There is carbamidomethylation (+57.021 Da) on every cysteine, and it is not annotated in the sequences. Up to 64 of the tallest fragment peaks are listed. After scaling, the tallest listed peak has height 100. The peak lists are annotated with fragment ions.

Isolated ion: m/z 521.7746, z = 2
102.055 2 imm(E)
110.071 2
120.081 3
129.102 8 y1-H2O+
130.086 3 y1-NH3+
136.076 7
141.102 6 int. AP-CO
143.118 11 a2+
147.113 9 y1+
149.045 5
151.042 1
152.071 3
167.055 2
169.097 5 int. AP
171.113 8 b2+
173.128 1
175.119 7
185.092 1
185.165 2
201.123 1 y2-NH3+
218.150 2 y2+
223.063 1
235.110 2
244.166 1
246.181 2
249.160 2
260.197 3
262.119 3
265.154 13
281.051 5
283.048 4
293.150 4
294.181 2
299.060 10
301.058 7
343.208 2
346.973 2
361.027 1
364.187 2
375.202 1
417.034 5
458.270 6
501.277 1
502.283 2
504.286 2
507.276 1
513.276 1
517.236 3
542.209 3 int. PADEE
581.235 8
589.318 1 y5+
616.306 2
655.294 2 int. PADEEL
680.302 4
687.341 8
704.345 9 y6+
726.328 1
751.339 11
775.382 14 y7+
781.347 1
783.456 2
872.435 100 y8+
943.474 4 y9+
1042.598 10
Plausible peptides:
  VAPADEELAK	almost certain
Mods: none
Chemical formula: C45H75N11O17
Monoisotopic mass: 1041.5342 Da
Precursor mass error: +0.4 ppm
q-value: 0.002
Protein: Chlorophyll a-b binding protein, chloroplastic (LOC104230300, A0A1U7WVM1)
Protein positions: 57-66
Cleavage: one end was not made by the enzyme
Residues whose order the peaks leave open: E6-L8

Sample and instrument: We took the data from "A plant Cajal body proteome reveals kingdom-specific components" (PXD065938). The material is from Nicotiana benthamiana. Sample conditions: material: leaf nuclear fractions and isolated Cajal bodies; extract: fluorescence-activated sorted nuclei and particles, crosslink reversed; method: label-free, Orbitrap Exploris 480, top20 HCD; pooled peak list. The protease used was trypsin. Fragment m/z values are singly charged equivalents where a charge could be assigned, and as recorded otherwise.